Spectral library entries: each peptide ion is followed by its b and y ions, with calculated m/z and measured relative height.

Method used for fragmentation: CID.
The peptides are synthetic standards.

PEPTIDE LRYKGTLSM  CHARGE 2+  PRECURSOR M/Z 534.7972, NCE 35
-----
237.090  340 y2
270.192  170 b2
309.690  10 b5(2+)
350.174  50 y3
360.214  50 b6(2+)
400.205  40 y7(2+)
416.756  500 b7(2+)
433.256  140 b3
451.222  999 y4
460.272  539 b8(2+)
478.255  60 y8(2+)
508.244  90 y5
561.351  440 b4
618.372  140 b5
636.339  80 y6
719.420  190 b6
799.402  150 y7
832.504  569 b7
919.536  60 b8
-----

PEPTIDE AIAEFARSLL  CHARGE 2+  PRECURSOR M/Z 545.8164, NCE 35
-----
185.128  70 b2
245.186  30 y2
256.166  40 b3
332.218  30 y3
380.211  20 b7(2+)
385.208  70 b4
423.727  150 b8(2+)
453.756  100 y8(2+)
480.269  999 b9(2+)
488.319  120 y4
510.298  20 y9(2+)
532.277  90 b5
559.356  150 y5
603.314  60 b6
706.425  200 y6
759.415  120 b7
835.467  90 y7
846.447  250 b8
906.504  260 y8
959.531  260 b9
-----

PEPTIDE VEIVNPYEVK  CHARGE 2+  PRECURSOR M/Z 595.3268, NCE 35
-----
229.118  500 b2
246.181  50 y2
342.202  390 b3
375.224  40 y3
441.271  240 b4
481.271  150 y8(2+)
538.287  60 y4
545.793  40 y9(2+)
555.314  150 b5
635.340  420 y5
749.383  999 y6
815.430  30 b7
848.451  689 y7
944.472  80 b8
961.535  999 y8
1043.541  60 b9
1090.578  30 y9
-----

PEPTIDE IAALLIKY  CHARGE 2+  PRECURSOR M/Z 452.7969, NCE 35
-----
182.081  679 y1
185.128  350 b2
256.166  240 b3
310.176  260 y2
360.736  30 y6(2+)
362.260  440 b7(2+)
369.250  260 b4
396.255  30 y7(2+)
423.260  360 y3
482.334  420 b5
536.344  440 y4
595.418  769 b6
649.428  210 y5
720.465  899 y6
723.513  999 b7
791.503  160 y7
-----

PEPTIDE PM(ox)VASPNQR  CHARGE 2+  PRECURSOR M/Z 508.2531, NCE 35
-----
175.119  30 y1
245.095  589 b2
303.178  20 y2
344.164  300 b3
386.209  20 y7(2+)
415.201  220 b4
417.220  20 y3
459.727  90 y8(2+)
502.233  140 b5
514.273  260 y4
599.286  40 b6
601.305  589 y5
672.342  809 y6
713.329  20 b7
771.411  999 y7
841.387  20 b8
918.446  50 y8
-----

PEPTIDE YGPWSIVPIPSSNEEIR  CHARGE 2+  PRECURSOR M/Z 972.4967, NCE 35
-----
504.224  20 b4
704.340  60 b6
803.409  170 b7
862.454  40 y15(2+)
931.448  270 y8
1013.545  140 b9
1044.532  10 y9
1141.585  999 y10
1240.653  280 y11
1353.737  40 y12
1440.769  40 y13
1769.875  10 b16
-----

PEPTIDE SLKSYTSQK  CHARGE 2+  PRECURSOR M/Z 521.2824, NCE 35
-----
201.123  50 b2
275.171  30 y2
329.218  40 b3
357.177  10 y6(2+)
362.203  70 y3
416.250  170 b4
421.224  739 y7(2+)
448.230  30 b8(2+)
463.251  110 y4
477.766  70 y8(2+)
579.314  40 b5
626.314  310 y5
680.361  50 b6
713.346  999 y6
767.393  40 b7
841.441  350 y7
895.452  80 b8
-----

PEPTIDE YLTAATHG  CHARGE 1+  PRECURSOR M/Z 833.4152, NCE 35
-----
314.146  290 y3
378.202  30 b3
385.183  180 y4
449.239  20 b4
456.220  180 y5
520.277  80 b5
557.268  330 y6
621.324  180 b6
758.383  999 b7
-----

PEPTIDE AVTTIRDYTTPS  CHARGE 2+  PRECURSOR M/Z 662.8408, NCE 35
-----
203.103  210 y2
304.150  70 y3
405.198  10 y4
486.292  20 b5
561.793  20 b10(2+)
568.261  10 y5
577.788  60 y10(2+)
610.320  40 b11(2+)
627.322  20 y11(2+)
642.393  40 b6
683.288  10 y6
757.420  10 b7
839.389  80 y7
920.484  80 b8
952.473  40 y8
1021.531  140 b9
1053.521  20 y9
1122.579  999 b10
1154.569  30 y10
-----

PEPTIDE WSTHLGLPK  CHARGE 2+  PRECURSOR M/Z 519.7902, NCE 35
-----
244.166  310 y2
256.616  30 b4(2+)
274.119  70 b2
313.158  20 b5(2+)
332.711  40 y6(2+)
357.250  130 y3
375.166  30 b3
383.235  140 y7(2+)
398.211  40 b7(2+)
414.271  210 y4
426.751  100 y8(2+)
446.737  90 b8(2+)
512.225  999 b4
527.355  80 y5
625.309  110 b5
664.414  240 y6
682.331  50 b6
765.462  340 y7
795.415  400 b7
852.494  220 y8
892.468  100 b8
-----

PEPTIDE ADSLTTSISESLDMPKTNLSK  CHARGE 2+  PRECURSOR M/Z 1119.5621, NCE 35
-----
461.272  20 y4
562.320  30 y5
676.315  20 b7
681.850  10 y12(2+)
690.414  30 y6
725.366  30 y13(2+)
781.908  20 y14(2+)
787.467  220 y7
789.399  40 b8
825.424  70 y15(2+)
838.906  30 b16(2+)
876.431  50 b9
889.430  20 b17(2+)
918.508  340 y8
926.472  60 y17(2+)
946.451  20 b18(2+)
983.014  20 y18(2+)
1002.993  40 b19(2+)
1005.474  30 b10
1026.530  230 y19(2+)
1033.535  100 y9
1046.509  60 b20(2+)
1084.044  999 y20(2+)
1092.505  140 b11
1146.619  50 y10
1205.590  10 b12
1233.651  120 y11
1320.617  40 b13
1362.693  60 y12
1449.725  260 y13
1451.657  30 b14
1548.710  20 b15
1562.809  50 y14
1649.841  80 y15
1750.889  40 y16
1777.852  10 b17
1851.937  30 y17
-----